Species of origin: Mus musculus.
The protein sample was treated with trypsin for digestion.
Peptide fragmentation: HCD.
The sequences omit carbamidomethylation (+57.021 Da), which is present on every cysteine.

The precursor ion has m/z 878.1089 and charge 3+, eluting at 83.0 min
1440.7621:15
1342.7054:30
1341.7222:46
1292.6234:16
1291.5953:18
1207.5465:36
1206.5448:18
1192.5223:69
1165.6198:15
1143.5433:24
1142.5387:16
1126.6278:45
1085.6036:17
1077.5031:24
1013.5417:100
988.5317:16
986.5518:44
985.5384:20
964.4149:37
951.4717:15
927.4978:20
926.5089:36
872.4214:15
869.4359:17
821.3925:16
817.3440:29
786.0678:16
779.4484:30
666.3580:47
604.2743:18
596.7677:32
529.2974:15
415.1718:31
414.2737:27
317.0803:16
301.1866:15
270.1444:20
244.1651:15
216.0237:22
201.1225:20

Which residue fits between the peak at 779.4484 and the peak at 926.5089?
The peaks are 147.0605 apart, matching phenylalanine (F) with residue mass 147.0684.

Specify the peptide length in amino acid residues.
23 amino acid residues.

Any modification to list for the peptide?
No reportable modification.

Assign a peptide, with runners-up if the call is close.
NYHATTEFLDVSQLSFIHDLGPK
Confidence: 0.99

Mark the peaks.
244.17	y2
301.19	y3
414.27	y4
529.30	y5
666.36	y6
779.45	y7
926.51	y8
1013.54	y9
1126.63	y10
1341.72	y12
415.17	b3
817.34	b7
964.41	b8
1077.50	b9
1192.52	b10
596.77	b10++
1291.60	b11
872.42	prec-NH3+++
201.12	LS internal

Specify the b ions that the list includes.
b3, b7, b8, b9, b10 and b11.

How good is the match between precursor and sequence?
The m/z calculates to 878.1062, so the error is +3.0 ppm.

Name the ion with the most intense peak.
For m/z 1013.5417, the assignment is y9: the last 9 residues (SFIHDLGPK), charge 1+.

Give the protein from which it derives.
Phospholipase D1 (Pld1, Q9Z280), residues 198 to 220.